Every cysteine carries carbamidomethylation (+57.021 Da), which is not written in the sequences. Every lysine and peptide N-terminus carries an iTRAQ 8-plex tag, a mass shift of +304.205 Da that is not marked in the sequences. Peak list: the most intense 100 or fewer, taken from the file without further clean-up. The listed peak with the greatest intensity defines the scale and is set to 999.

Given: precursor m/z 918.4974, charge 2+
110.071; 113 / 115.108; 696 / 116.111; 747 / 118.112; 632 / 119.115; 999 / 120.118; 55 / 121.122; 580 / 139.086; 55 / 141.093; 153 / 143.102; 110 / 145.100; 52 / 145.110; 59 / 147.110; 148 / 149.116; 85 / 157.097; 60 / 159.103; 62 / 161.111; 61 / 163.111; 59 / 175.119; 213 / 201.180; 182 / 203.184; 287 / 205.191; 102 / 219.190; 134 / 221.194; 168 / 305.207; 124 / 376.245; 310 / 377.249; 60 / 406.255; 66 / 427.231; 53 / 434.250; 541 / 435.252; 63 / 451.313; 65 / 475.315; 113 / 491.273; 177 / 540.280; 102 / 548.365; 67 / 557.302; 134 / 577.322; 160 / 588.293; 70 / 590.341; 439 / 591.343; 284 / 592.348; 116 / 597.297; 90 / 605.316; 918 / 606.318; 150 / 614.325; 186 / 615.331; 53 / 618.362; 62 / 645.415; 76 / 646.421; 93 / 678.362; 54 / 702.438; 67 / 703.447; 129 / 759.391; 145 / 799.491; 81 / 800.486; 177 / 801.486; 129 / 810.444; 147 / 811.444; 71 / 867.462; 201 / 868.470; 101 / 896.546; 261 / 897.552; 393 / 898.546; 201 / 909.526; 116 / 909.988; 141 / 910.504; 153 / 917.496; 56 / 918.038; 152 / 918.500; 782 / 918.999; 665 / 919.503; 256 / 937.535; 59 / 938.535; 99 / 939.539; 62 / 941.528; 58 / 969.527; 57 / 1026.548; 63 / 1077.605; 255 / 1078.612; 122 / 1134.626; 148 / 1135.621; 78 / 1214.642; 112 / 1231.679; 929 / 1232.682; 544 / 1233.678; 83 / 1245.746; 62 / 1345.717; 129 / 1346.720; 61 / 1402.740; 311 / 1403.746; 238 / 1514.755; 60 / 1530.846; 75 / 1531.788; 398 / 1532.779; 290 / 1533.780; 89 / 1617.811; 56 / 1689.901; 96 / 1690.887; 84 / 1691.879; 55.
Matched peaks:
reporter ion: 115.108
reporter ion: 116.111
reporter ion: 118.112
reporter ion: 119.115
reporter ion: 120.118
reporter ion: 121.122
VG internal: 157.097
y_1+: 175.119
a_1+: 406.255
y_4-NH3+: 427.231
b_1+: 434.250
b_1+ isotope: 435.252
b_2+: 491.273
y_5-NH3+: 540.280
y_5+: 557.302
a_3+: 577.322
b_3-NH3+: 588.293
y_6-NH3+: 597.297
b_3+: 605.316
b_3+ isotope: 606.318
y_6+: 614.325
y_6+ isotope: 615.331
b_5+: 759.391
y_8+: 810.444
y_8+ isotope: 811.444
y_9+: 867.462
y_9+ isotope: 868.470
p-NH3++: 909.988
p++: 918.500
p++ isotope: 918.999
p++ 2nd isotope: 919.503
a_7+: 941.528
b_7+: 969.527
b_8+: 1026.548
y_11+: 1077.605
y_11+ isotope: 1078.612
y_12+: 1134.626
y_12+ isotope: 1135.621
y_13-NH3+: 1214.642
y_13+: 1231.679
y_13+ isotope: 1232.682
y_13+ 2nd isotope: 1233.678
y_14+: 1345.717
y_14+ isotope: 1346.720
y_15+: 1402.740
y_15+ isotope: 1403.746
Sequence: EGNPGPLGPVGP(+15.99)P(+15.99)GVR 75%
Precursor neutral mass: 1834.980 Da

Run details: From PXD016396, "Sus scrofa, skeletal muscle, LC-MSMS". The sample was taken from Sus scrofa domesticus. The sample: run type: fraction series; strain: Duroc x Landrace x Large White crossbred; material: longissimus dorsi skeletal muscle; multiplexed diets: control (1.31% lysine), lysine deficiency (0.83% lysine), lysine rescue, pooled reference; fraction: 14. Digestion protease: trypsin. Spectra were acquired by HCD fragmentation; the instrument was Orbitrap Fusion.